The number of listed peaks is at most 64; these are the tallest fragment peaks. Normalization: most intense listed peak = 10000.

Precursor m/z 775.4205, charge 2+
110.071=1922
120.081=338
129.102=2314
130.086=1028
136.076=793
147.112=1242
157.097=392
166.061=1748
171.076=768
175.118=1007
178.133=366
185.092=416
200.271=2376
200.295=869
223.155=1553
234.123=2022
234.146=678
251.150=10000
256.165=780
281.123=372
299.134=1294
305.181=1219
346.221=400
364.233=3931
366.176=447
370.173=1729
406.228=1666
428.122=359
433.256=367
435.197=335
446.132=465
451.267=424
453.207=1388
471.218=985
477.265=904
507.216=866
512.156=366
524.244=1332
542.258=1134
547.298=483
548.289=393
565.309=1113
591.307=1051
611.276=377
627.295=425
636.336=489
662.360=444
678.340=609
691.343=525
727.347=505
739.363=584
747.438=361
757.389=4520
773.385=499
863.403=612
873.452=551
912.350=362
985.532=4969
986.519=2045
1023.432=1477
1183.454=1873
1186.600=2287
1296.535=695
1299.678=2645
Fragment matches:
| m/z | ion |
|---|---|
| 251.150 | b2 |
| 985.532 | y10 |
| 757.389 | y8-18 |
| 364.233 | b3 |
| 1299.678 | y13 |
| 129.102 | y1-18 |
| 1186.600 | y12 |
| 110.071 | imm(H) |
| 370.173 | internal-PSNA |
| 406.228 | y4 |
| 223.155 | a2 |
| 299.134 | internal-SNP |
| 147.112 | y1 |
| 305.181 | y3 |
| 542.258 | internal-PSNATA |
| 565.309 | b5 |
| 591.307 | y6 |
| 130.086 | y1-17 |
| 471.218 | internal-PSNAT |
| 477.265 | y5 |
| 234.146 | y2 |
| 678.340 | y7 |
| 547.298 | b5-18 |
| 662.360 | b6 |
| 451.267 | b4 |
| 185.092 | internal-PS |
| 346.221 | b3-18 |
| 281.123 | internal-SNP-18 |
| 433.256 | b4-18 |
Potential peptides:
1) LHLSNPLPSNATASK (confidence 99%)
PTMs: none; Molecular formula: C67H112N20O22; Calculated mass: 1548.8260 Da; Precursor mass error: +0.3 ppm; Cleavages seen: 12 of 14; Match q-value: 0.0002; Protein: Scavenger receptor class B member 1 (LOC409228, A0A7M7MW32); Residues: 490-504; Precursor neutral mass: 1548.826 Da; Stretches of unproven order: L1-H2, L7-P8
Another precursor seems to contribute: GVVIC(+57.02)C(+57.02)GDQTVMGR, 2+, precursor 776.36. Ions: b2 157.097, y1 175.118, b3 256.165, y8 863.403, y9 1023.432, y10 1183.454

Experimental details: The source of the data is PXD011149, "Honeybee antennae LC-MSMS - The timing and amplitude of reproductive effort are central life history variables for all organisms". This sample is of Apis mellifera origin. The digest was prepared with trypsin. Measurements were performed with Q Exactive as the instrument.